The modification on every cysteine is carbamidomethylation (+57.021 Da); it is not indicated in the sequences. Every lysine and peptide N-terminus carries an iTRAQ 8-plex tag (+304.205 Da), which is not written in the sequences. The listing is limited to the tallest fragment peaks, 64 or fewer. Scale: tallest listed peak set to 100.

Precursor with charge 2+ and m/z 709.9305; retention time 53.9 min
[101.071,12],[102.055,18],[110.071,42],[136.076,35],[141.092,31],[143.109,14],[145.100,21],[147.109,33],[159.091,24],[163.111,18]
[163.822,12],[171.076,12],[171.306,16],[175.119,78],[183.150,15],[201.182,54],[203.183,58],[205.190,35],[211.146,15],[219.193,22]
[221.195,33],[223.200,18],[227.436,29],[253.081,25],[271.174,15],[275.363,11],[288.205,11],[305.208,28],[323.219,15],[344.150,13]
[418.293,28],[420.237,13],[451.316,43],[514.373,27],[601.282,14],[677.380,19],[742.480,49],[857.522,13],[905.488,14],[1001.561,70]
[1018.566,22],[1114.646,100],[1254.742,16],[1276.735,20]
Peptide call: IGSDVELILR
Chance of being right: 99%
Modifications: only the fixed ones
Molecular formula: C56[13C]7H111N16[15N]O19
Calculated mass: 1417.8447 Da
Mass error: +1.2 ppm
Explained intensity: 30%
Backbone bonds with an ion: 7 of 9
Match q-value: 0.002
Precursor neutral mass: 1417.846 Da
Explained peaks: y1 175.119 | y2 288.205 | y4 514.373 | y6 742.480 | y7 857.522 | y9 1001.561 | b1 418.293 | b4 677.380 | b6 905.488 | b7 1018.566 | y2-NH3 271.174 | E immonium 102.055

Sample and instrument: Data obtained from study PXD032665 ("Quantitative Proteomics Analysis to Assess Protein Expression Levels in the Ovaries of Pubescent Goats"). The sample analysed here came from Capra hircus. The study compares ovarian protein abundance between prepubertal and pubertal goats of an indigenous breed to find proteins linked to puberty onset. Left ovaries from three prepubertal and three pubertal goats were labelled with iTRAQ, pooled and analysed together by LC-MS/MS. Recorded for this sample: strain: Anhui white goat; material: ovary; itraq mix: prepubertal and pubertal ovaries. Enzymatic digestion was performed using trypsin. Instrument used: Q Exactive HF.